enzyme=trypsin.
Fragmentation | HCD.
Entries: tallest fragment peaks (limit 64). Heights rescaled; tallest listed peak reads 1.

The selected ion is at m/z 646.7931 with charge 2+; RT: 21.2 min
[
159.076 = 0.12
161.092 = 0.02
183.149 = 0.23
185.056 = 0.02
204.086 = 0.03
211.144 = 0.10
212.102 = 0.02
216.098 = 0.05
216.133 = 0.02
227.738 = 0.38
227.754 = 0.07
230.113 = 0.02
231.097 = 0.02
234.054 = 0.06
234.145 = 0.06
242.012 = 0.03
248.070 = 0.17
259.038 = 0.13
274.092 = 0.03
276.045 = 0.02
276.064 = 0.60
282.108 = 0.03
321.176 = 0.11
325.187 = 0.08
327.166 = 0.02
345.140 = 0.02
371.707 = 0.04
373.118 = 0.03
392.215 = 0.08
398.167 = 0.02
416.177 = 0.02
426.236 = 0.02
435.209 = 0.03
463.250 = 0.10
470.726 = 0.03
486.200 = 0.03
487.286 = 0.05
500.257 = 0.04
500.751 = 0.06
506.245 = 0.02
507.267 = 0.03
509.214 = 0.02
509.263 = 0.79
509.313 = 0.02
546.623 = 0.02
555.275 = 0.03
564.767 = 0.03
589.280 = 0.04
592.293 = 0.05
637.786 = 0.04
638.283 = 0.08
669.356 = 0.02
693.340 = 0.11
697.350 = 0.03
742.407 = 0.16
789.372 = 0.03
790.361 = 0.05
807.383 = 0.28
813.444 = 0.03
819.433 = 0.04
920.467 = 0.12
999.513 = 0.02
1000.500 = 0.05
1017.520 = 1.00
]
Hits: {"DC[Carbamidomethyl]PLNTEAASSK": 0.99}
Calculated mass: 1291.5714 Da | Intensity explained: 77% | Backbone bonds with an ion: 10 of 11 | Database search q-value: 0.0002 | Precursor neutral mass: 1291.572 Da | Residues whose order the peaks leave open: S11-K12
Annotated peaks: 159.076 -> int AS; 183.149 -> int PL-CO; 211.144 -> int PL; 212.102 -> int AAS-H2O; 216.098 -> int NT; 216.133 -> y2-H2O; 230.113 -> int AAS; 231.097 -> int TE; 234.145 -> y2; 248.070 -> a2; 276.064 -> b2; 321.176 -> y3; 325.187 -> int PLN; 345.140 -> int NTE; 373.118 -> b3; 392.215 -> y4; 416.177 -> int NTEA; 426.236 -> int PLNT; 463.250 -> y5; 486.200 -> b4; 500.257 -> y10-H2O²⁺; 500.751 -> y10-NH3²⁺; 509.263 -> y10²⁺; 555.275 -> int PLNTE; 589.280 -> y11²⁺; 592.293 -> y6; 637.786 -> p-H2O²⁺; 638.283 -> p-NH3²⁺; 693.340 -> y7; 789.372 -> y8-H2O; 790.361 -> y8-NH3; 807.383 -> y8; 920.467 -> y9; 999.513 -> y10-H2O; 1000.500 -> y10-NH3; 1017.520 -> y10